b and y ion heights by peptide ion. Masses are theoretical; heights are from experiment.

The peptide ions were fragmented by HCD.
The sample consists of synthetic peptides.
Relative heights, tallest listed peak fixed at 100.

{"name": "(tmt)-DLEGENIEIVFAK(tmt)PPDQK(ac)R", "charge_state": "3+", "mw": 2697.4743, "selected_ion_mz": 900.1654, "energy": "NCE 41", "mzs": [175.119, 345.197, 391.711, 458.281, 473.283, 587.324, 605.859, 644.345, 679.393, 685.363, 773.388, 782.416, 887.431, 1000.515, 1129.557, 1139.673, 1210.711, 1242.641, 1341.710, 1357.779, 1456.847], "intensities": [43, 73, 3, 34, 100, 50, 2, 26, 4, 11, 45, 68, 71, 15, 25, 5, 5, 6, 4, 6, 3], "ion": ["y1", "b1", "y6^2+", "b2", "y3", "b3", "y8^2+", "b4", "y9^2+", "y5", "b5", "y6", "b6", "b7", "b8", "y7", "y8", "b9", "b10", "y9", "y10"]}

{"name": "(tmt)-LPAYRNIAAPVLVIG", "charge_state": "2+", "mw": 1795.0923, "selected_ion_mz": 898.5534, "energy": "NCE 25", "mzs": [189.123, 288.192, 343.254, 597.397, 600.359, 648.885, 698.419, 754.961, 804.495, 861.037, 1128.673, 1199.710, 1395.831, 1453.853, 1508.915], "intensities": [3, 1, 19, 5, 6, 1, 10, 43, 100, 62, 1, 8, 1, 12, 2], "ion": ["y2", "y3", "b1", "y6", "b9^2+", "b10^2+", "b11^2+", "b12^2+", "b13^2+", "b14^2+", "b8", "b9", "b11", "y14", "b12"]}

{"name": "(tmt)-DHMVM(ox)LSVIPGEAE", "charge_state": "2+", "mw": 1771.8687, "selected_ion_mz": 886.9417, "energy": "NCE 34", "mzs": [148.060, 219.098, 345.197, 348.140, 405.162, 482.256, 502.214, 530.262, 579.796, 613.297, 615.298, 712.365, 713.375, 859.400, 972.484, 1059.516, 1158.585, 1271.669], "intensities": [10, 17, 24, 2, 3, 14, 100, 20, 3, 19, 6, 24, 4, 13, 12, 16, 14, 14], "ion": ["y1", "y2", "b1", "y3", "y4", "b2", "y5", "b7^2+", "b8^2+", "b3", "y6", "b4", "b11^2+", "b5", "b6", "b7", "b8", "b9"]}

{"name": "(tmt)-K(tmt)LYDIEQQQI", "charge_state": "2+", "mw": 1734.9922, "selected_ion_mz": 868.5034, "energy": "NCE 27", "mzs": [260.160, 388.219, 516.278, 546.347, 587.428, 610.868, 645.320, 674.897, 700.512, 738.927, 758.404, 802.956, 863.576, 978.602, 1091.687, 1220.729, 1348.788, 1476.846], "intensities": [10, 7, 4, 6, 5, 15, 1, 30, 3, 74, 3, 100, 4, 11, 6, 11, 11, 7], "ion": ["y2", "y3", "y4", "b5^2+", "b1", "b6^2+", "y5", "b7^2+", "b2", "b8^2+", "y6", "b9^2+", "b3", "b4", "b5", "b6", "b7", "b8"]}

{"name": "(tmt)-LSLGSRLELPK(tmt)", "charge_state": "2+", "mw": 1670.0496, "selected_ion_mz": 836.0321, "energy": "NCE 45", "mzs": [343.254, 376.276, 422.266, 430.286, 473.328, 543.370, 586.413, 600.392, 687.424, 715.455, 828.539, 843.525, 956.609, 1085.652, 1128.694, 1198.736, 1295.788, 1328.810], "intensities": [44, 31, 5, 53, 100, 19, 14, 23, 13, 4, 14, 15, 5, 25, 4, 3, 4, 6], "ion": ["b1", "y1", "b6^2+", "b2", "y2", "b3", "y3", "b4", "b5", "y4", "y5", "b6", "b7", "b8", "y8", "b9", "b10", "y10"]}

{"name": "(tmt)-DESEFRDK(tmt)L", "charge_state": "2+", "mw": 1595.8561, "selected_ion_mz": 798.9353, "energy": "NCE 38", "mzs": [345.197, 454.282, 474.240, 489.360, 497.246, 554.759, 561.272, 562.319, 604.387, 626.840, 690.314, 733.388, 837.383, 907.556, 993.484, 1108.511, 1123.631, 1252.673], "intensities": [46, 21, 26, 72, 5, 20, 14, 31, 22, 100, 32, 18, 6, 28, 8, 28, 13, 20], "ion": ["b1", "y5^2+", "b2", "y2", "b6^2+", "b7^2+", "b3", "y7^2+", "y3", "y8^2+", "b4", "b8^2+", "b5", "y5", "b6", "b7", "y7", "y8"]}

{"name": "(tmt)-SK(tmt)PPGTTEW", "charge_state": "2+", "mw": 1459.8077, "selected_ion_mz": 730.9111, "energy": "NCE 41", "mzs": [205.097, 317.202, 463.297, 513.821, 564.345, 628.866, 674.460, 690.309, 787.362, 925.587, 1026.635], "intensities": [25, 38, 44, 41, 19, 14, 56, 29, 100, 11, 7], "ion": ["y1", "b1", "b5^2+", "b6^2+", "b7^2+", "b8^2+", "b2", "y6", "y7", "b5", "b6"]}

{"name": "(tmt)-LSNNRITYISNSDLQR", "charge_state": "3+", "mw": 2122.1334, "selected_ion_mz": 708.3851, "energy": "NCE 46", "mzs": [175.119, 303.178, 343.254, 407.740, 416.262, 430.286, 464.282, 514.806, 531.289, 544.329, 596.338, 618.321, 652.880, 658.372, 696.396, 732.363, 753.417, 819.396, 854.447, 932.480, 1095.543, 1196.591], "intensities": [100, 14, 43, 16, 75, 20, 2, 9, 4, 19, 12, 4, 4, 12, 4, 4, 4, 12, 5, 7, 4, 4], "ion": ["y1", "y2", "b1", "b5^2+", "y3", "b2", "b6^2+", "b7^2+", "y4", "b3", "b8^2+", "y5", "b9^2+", "b4", "b10^2+", "y6", "b11^2+", "y7", "b13^2+", "y8", "y9", "y10"]}

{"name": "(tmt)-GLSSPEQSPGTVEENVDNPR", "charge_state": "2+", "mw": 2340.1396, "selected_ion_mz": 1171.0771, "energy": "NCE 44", "mzs": [175.119, 272.172, 287.192, 386.215, 400.276, 487.308, 501.242, 574.340, 600.310, 714.353, 800.435, 843.396, 928.494, 972.438, 1015.526, 1071.506, 1112.578, 1172.554, 1229.576, 1326.628, 1413.661, 1767.814], "intensities": [58, 52, 92, 100, 58, 72, 8, 50, 5, 16, 29, 12, 19, 5, 16, 4, 2, 2, 3, 13, 3, 2], "ion": ["y1", "y2", "b1", "y3", "b2", "b3", "y4", "b4", "y5", "y6", "b6", "y7", "b7", "y8", "b8", "y9", "b9", "y10", "y11", "y12", "y13", "y16"]}

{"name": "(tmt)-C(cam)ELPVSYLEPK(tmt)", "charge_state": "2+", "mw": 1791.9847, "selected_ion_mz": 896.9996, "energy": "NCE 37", "mzs": [376.276, 390.201, 473.328, 519.243, 602.371, 632.328, 715.455, 729.380, 828.449, 878.518, 915.481, 965.551, 1064.619, 1078.544, 1161.672, 1191.628, 1274.756, 1320.671], "intensities": [16, 13, 100, 56, 12, 41, 9, 7, 12, 4, 10, 8, 1, 8, 15, 8, 2, 11], "ion": ["y1", "b1", "y2", "b2", "y3", "b3", "y4", "b4", "b5", "y5", "b6", "y6", "y7", "b7", "y8", "b8", "y9", "b9"]}

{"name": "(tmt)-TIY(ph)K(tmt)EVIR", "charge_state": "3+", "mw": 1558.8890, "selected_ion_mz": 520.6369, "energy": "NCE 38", "mzs": [175.119, 288.203, 331.218, 387.271, 437.290, 444.302, 516.314, 522.798, 558.804, 587.320, 615.346, 636.854, 687.332, 693.396, 1116.602], "intensities": [100, 17, 10, 18, 2, 8, 4, 16, 6, 51, 10, 40, 1, 36, 2], "ion": ["y1", "y2", "b1", "y3", "y5^2+", "b2", "y4", "b4^2+", "y6^2+", "b5^2+", "y7^2+", "b6^2+", "b3", "b7^2+", "y6"]}